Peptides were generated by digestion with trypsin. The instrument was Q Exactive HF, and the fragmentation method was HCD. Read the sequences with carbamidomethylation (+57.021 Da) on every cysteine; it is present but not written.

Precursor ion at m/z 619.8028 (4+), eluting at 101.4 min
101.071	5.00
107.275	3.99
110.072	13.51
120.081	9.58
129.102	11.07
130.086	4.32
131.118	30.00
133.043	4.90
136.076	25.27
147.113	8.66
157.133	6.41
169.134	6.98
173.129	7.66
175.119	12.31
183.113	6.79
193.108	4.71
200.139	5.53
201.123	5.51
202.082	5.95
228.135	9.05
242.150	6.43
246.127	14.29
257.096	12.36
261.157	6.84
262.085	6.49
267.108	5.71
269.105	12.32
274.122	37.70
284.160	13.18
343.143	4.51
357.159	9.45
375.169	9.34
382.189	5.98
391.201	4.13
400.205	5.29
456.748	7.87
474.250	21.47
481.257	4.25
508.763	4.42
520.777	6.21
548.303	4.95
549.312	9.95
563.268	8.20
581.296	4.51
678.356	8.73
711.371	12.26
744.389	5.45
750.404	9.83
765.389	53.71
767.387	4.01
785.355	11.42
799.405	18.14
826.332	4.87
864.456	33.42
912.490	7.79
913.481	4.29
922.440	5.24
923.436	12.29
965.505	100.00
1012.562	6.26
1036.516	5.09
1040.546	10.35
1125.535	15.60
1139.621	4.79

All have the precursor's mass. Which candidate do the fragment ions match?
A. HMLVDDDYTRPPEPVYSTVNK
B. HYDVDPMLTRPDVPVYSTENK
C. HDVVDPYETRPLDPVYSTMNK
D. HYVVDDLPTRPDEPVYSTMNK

A
Matched b and y fragment ions: 11 for A, 4 for B, 3 for C and 3 for D.

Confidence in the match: 99%
Ion assignments: 147.113 is y1, 261.157 is y2, 548.303 is y5, 711.371 is y6, 1036.516 is y9, 744.389 is y13(2+), 269.105 is b2, 382.189 is b3, 481.257 is b4, 826.332 is b7, 785.355 is b13(2+), 129.102 is y1-18, 130.086 is y1-17, 110.072 is Imm-H, 136.076 is Imm-Y